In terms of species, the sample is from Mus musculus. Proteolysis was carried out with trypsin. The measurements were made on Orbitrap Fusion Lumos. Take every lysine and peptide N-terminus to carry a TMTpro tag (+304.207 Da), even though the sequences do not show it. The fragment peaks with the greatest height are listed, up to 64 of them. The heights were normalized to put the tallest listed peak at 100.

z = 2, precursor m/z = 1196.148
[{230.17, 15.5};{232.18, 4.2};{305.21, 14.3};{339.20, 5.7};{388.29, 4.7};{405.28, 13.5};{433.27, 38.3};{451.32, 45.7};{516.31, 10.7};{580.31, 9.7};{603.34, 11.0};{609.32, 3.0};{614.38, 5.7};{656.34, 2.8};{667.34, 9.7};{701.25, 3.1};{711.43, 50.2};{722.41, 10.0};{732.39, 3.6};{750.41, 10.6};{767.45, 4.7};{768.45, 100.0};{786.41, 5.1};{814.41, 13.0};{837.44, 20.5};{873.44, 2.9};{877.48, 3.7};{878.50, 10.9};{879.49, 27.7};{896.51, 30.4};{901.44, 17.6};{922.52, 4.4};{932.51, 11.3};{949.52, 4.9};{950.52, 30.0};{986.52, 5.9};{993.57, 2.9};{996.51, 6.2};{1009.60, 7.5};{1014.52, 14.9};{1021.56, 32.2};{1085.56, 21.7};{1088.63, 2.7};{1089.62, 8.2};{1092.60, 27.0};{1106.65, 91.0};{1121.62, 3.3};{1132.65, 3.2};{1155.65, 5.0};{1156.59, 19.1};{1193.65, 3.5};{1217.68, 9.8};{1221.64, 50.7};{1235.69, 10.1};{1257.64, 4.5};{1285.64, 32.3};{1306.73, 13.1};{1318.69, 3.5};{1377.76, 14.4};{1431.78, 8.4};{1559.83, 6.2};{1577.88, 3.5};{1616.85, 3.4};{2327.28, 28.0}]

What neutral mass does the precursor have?
2390.281 Da. Working: subtract the proton mass 1.00728 from the m/z, then multiply by 2.

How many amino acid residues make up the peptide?
16 residues in total.

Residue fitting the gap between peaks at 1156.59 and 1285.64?
Peak-to-peak difference 129.05; matches glutamate (E), residue mass 129.04.

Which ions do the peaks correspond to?
y4 768.45; y7 1106.65; b9-CH4SO 1221.64; y3 711.43; y1 451.32; b1 433.27; b9 1285.64; b7-CH4SO 1021.56; y5 896.51; b6-CH4SO 950.52; y5-NH3 879.49; b8-CH4SO 1092.60; b7 1085.56; b5-CH4SO 837.44; b8 1156.59; b5 901.44; b6 1014.52; y10 1377.76; whole tag 305.21; a1 405.28; y9 1306.73; b4 814.41; b3-CH4SO 603.34; b2-CH4SO 516.31; b4-CH4SO 750.41; y8 1235.69; y8-H2O 1217.68; b3 667.34; b2 580.31; b11-CH4SO 1431.78; y7-NH3 1089.62; y6 1009.60; b12-CH4SO 1559.83; b6-H2O 996.51; a6 986.52; y2 614.38; internal-PIQ 339.20; a4 786.41; a9 1257.64; b10-CH4SO 1318.69; y12 1577.88; b13-CH4SO 1616.85; a5 873.44; internal-PIQGPY 656.34

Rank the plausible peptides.
* QM(ox)SFSLAAEPIQGPYK: near certain

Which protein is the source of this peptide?
Murinoglobulin-1 (Mug1, P28665), residues 189 to 204; number of other genes with the same peptide: 1.